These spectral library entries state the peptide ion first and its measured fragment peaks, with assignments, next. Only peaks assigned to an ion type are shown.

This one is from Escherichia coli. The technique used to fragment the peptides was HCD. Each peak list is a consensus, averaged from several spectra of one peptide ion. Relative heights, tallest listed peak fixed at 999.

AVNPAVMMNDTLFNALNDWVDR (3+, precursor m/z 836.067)
175.119   691 [y1] | 212.103   241 [internal NP] | 215.139   114 [internal TL] | 233.165   131 [internal LF-28] | 261.160   110 [internal LF] |
262.119   204 [internal FN] | 268.166   324 [internal PAV] | 283.141   236 [internal NPA] | 285.156   417 [b3] | 290.146   244 [y2] |
333.156   102 [internal FNA] | 389.215   214 [y3] | 399.207   117 [internal PAVM] | 436.219   125 [b5-17] | 453.246   306 [b5] |
535.289   156 [b6-17] | 552.316   305 [b6] | 575.294   685 [y4] | 683.357   114 [b7] | 690.321   321 [y5] |
787.336   120 [y6-17] | 804.364   999 [y6] | 917.449   877 [y7] | 988.486   558 [y8] | 1085.503   181 [y9-17] |
1102.529   782 [y9] | 1232.570   179 [y10-17] | 1249.598   640 [y10] | 1362.684   124 [y11]
Conf.: near certain, 99%

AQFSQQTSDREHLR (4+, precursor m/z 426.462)
120.081   999 [immonium F] | 175.119   425 [y1] | 183.076   295 [b2-17] | 200.103   426 [b2] | 216.098   101 [internal SQ] |
355.707   141 [y5^2] | 456.736   201 [y7^2] | 498.256   120 [y8-18^2] | 507.259   304 [y8^2] | 562.778   202 [y9-17^2] |
571.289   153 [y9^2] | 626.805   138 [y10-17^2] | 678.834   174 [y11^2]
Conf.: near certain, 99%